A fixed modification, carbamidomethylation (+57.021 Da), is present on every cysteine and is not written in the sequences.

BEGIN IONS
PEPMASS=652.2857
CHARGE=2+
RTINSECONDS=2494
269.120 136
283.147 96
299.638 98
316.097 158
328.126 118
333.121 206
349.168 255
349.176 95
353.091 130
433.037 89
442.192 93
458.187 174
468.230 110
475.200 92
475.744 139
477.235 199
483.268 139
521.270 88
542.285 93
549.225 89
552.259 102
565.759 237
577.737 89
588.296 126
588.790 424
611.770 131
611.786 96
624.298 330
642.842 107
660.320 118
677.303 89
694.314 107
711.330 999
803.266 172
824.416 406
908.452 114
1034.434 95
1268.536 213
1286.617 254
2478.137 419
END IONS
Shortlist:
- M[+15.9949]GQM[+15.9949]LSFQDSK	0.99
Calculated mass: 1302.5584 Da
Share of listed intensity explained: 37%
Bonds covered: 6 of 10
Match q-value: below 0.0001
From protein: Atypical kinase COQ8, mitochondrial (coq8, Q92338)
Organism: Schizosaccharomyces pombe
Neutral mass: 1302.557 Da
Marked peaks: 316.097 [b3-17], 333.121 [b3], 349.168 [y3], 477.235 [y4], 624.298 [y5], 694.314 [y6-17], 711.330 [y6], 824.416 [y7]

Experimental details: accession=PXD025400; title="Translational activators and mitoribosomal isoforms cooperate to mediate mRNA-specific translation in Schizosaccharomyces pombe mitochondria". The sample originates from Schizosaccharomyces pombe 927. Conditions of this sample: material: mitochondria; extract: anti-cMyc immunoprecipitate. Proteins were digested with trypsin. Instrument: timsTOF Pro.